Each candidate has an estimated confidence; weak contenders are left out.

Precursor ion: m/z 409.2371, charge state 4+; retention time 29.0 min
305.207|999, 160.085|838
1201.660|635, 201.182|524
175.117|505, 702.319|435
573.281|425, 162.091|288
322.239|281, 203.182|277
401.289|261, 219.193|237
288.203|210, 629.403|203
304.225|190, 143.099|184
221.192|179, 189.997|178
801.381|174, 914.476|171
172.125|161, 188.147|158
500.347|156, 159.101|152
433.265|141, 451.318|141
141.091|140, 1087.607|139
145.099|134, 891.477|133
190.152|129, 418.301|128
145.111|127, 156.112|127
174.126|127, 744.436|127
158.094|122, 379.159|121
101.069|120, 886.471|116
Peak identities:
  101.069 immonium Q
  158.094 y1-17
  175.117 y1
  288.203 y2
  401.289 y3
  433.265 b1
  500.347 y4
  629.403 y5
  702.319 internal-PGRFDE
  744.436 y6
  891.477 y7
  1087.607 y9-17
  1201.660 y10
Top candidate: (itraq8)-QPGRFDEVLIR
Certainty: 0.99
Modified residues: an iTRAQ 8-plex tag on the N-terminus; Chemical formula: C66[13C]7H120N21[15N]O20; Calculated monoisotopic mass: 1632.9254 Da; Mass error: -3.8 ppm; Explained intensity: 32%; Backbone bonds with an ion: 8 of 10; Observed mass: 1632.919 Da; Stretches of unproven order: P2-R4

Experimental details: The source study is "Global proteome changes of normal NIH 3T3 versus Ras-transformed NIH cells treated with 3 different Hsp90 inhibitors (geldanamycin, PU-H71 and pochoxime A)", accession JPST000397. Material from Mus musculus was analysed. Sample details: material: cultured fibroblast cells; time: 24 h treatment; medium: DMEM with 10% fetal bovine serum; mixed in run: normal NIH-3T3 and Ras-transformed NIH-3T3 cells treated with vehicle (DMSO), geldanamycin, PU-H71 or pochoxime A. Digestion enzyme: trypsin. Analysis was carried out on TripleTOF 5600.